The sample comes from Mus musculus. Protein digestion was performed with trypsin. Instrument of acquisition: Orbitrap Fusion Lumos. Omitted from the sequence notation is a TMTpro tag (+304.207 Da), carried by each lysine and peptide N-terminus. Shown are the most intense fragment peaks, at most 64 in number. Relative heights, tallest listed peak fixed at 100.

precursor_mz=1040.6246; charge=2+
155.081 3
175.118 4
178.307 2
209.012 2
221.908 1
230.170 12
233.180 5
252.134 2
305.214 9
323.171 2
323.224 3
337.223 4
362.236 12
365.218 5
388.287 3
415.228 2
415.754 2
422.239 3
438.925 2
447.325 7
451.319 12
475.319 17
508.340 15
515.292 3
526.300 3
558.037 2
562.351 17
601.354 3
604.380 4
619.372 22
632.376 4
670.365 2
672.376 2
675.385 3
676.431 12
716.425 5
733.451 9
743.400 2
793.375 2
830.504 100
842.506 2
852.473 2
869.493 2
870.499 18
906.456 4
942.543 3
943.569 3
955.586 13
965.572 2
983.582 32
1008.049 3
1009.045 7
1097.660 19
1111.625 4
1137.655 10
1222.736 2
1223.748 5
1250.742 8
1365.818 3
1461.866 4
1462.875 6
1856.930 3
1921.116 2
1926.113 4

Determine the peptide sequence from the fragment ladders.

Precursor m/z 1040.6246, charge 2+, neutral mass 2079.235 Da.

The y ladder begins at 19.018 (water plus a proton) and is read from the C-terminus:
y1 451.319: +432.301 = K(+304.21)
y2 508.340: +57.021 = G
y4 676.431: +168.091 = a gap that fits A + P (order open)
y5 733.451: +57.020 = G
y6 830.504: +97.053 = P
y 1097.660: +267.156 = an open gap
y 1461.866: +364.206 = an open gap
From the last y ion up to MH+: 618.38 = an open gap

The b series goes from the N-terminus, and its starting value is a proton (1.007):
b1 362.236: +361.229 = G with the terminal +304.21
b2 475.319: +113.083 = L/I
b3 562.351: +87.032 = S
b4 619.372: +57.021 = G
b5 716.425: +97.053 = P
b7 870.499: +154.074 = a gap that fits G + P (order open)
b8 983.582: +113.083 = L/I
b10 1137.655: +154.073 = a gap that fits G + P (order open)
b11 1250.742: +113.087 = L/I

So far the sequence reads GLSGP<154.074>L<154.073>LPG<168.091>GK, with masses in place of the unread parts. L is written for L/I.

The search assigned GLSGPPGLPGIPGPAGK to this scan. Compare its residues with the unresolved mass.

154.074 Da is PG, whose residues add up to 154.074.
154.073 Da is PG, whose residues add up to 154.074.
168.091 Da is PA, whose residues add up to 168.090.
Calculated mass 2079.234 Da; observed 2079.235 Da.

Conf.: very strong
Marked peaks: 451.319 y(1)+; 508.340 y(2)+; 676.431 y(4)+; 733.451 y(5)+; 830.504 y(6)+; 1097.660 y(9)+; 1461.866 y(13)+; 362.236 b(1)+; 475.319 b(2)+; 562.351 b(3)+; 619.372 b(4)+; 716.425 b(5)+; 870.499 b(7)+; 983.582 b(8)+; 1137.655 b(10)+; 1250.742 b(11)+; 965.572 b(8)-H2O+; 447.325 a(2)+; 842.506 a(7)+; 955.586 a(8)+; 155.081 int GP; 252.134 int GPP; 323.171 int PGPA; 365.218 int PPGL; 422.239 int PGLPG; 305.214 cleaved tag; 1462.875 y(13)+ iso1